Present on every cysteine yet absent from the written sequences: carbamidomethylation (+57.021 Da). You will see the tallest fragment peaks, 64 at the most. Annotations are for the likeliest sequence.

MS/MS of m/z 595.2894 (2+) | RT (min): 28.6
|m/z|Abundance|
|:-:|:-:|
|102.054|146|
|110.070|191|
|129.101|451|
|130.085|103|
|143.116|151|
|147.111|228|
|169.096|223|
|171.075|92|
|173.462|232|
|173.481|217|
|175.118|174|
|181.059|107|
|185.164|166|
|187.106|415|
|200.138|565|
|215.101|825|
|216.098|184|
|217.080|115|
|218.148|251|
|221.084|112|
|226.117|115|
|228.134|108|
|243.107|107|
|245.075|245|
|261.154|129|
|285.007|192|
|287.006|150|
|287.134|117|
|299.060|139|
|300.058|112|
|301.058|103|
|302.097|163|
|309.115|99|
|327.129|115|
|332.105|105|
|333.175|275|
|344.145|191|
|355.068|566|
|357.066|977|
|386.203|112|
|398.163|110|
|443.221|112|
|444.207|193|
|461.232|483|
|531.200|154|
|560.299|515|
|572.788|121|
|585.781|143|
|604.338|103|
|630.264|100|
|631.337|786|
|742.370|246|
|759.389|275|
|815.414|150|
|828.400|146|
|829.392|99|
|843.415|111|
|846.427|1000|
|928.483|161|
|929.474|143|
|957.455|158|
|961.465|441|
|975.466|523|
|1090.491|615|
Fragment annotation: y1+ +K = 147.111, y2+ +A = 218.148, y3+ +D = 333.175, y4+ +Q = 461.232, y5+ +V = 560.299, y6+ +A = 631.337, y7+ +Q = 759.389, y8+ +S = 846.427, y9+ +E = 975.466, y10+ +D = 1090.491, b2+ +VD = 215.101, b3+ +E = 344.145, b6+ +SQA = 630.264, y1-H2O+ = 129.101, y1-NH3+ = 130.085, y2-H2O+ = 200.138, y4-H2O+ = 443.221, y4-NH3+ = 444.207, y7-NH3+ = 742.370, y8-NH3+ = 829.392, y9-H2O+ = 957.455, a2+ = 187.106, SQ internal = 216.098, ES internal = 217.080, VQ internal = 228.134, DE internal = 245.075, SQA internal = 287.134, DES internal = 332.105, SQAV internal = 386.203, imm E = 102.054
Putative peptide: VDESQAVQDAK, 0.99
Mods: none | Precursor error: +1.7 ppm | Share of listed intensity explained: 60% | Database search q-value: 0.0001 | Protein: Annexin (ROHU_022198, A0A498M537) | Protein's organism: Labeo rohita | Measured neutral mass: 1188.564 Da | Order not fixed by the main ion series: none

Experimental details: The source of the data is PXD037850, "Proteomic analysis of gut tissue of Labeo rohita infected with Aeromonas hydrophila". Biological source: Labeo rohita. Recorded for this sample: material: intestine tissue; treatment: vehicle (PBS injection); time: 48 hours post infection. The sample was digested using trypsin. Instrument used: Orbitrap Fusion. Fragmentation used: HCD.